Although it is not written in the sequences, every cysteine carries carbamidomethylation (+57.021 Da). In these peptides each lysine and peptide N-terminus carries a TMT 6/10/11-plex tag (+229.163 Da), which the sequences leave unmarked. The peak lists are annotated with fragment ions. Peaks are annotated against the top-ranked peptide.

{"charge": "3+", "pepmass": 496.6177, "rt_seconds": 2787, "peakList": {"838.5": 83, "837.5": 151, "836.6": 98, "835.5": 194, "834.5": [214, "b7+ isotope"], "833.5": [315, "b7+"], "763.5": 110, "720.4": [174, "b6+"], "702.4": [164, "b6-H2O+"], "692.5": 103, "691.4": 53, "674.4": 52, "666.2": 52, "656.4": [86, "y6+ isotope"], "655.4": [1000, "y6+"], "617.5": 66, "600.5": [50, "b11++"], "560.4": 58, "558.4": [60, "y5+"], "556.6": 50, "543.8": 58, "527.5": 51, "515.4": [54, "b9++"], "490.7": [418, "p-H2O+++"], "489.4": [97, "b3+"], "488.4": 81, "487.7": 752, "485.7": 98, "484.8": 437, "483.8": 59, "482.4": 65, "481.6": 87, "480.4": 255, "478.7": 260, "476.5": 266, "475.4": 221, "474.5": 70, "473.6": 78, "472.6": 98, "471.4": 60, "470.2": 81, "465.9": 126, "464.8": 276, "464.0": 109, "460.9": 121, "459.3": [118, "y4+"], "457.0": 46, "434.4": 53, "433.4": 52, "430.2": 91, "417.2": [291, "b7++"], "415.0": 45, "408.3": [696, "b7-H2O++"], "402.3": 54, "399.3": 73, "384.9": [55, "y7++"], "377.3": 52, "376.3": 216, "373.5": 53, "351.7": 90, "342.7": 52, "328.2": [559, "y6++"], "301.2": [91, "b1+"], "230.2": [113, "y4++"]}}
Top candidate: ATSGSSLPVGINR
Est. probability: 99%
Other contenders: none close
Modified residues: only the fixed ones
Formula: C60[13C]4H111N18[15N]O21
Monoisotopic mass: 1486.8306 Da
Bonds covered: 7 of 12
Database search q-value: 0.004
Source protein: Rap guanine nucleotide exchange factor 1 (RAPGEF1, Q13905)
Position in protein: 309-321
Organism: Homo sapiens
Residues the ladder does not order: T2-S3, G4-S6, G10-I11, N12-R13

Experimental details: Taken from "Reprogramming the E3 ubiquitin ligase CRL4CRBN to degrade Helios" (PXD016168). The sample under study is from Homo sapiens. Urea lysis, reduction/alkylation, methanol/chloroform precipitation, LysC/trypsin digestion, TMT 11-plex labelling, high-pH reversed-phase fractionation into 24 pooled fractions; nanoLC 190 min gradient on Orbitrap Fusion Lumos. Experimental condition: run type: fraction series; strain: Jurkat; material: cells; health: T-cell acute lymphoblastic leukemia cell line; time: 4 hours; tmt channels: vehicle (DMSO) x3, ALV1 1 µM, ALV2 1 µM; fraction: 9. The peptides result from digestion with trypsin. Spectra were recorded on Orbitrap Fusion Lumos using CID fragmentation. Fragment tolerance: 0.5 m/z.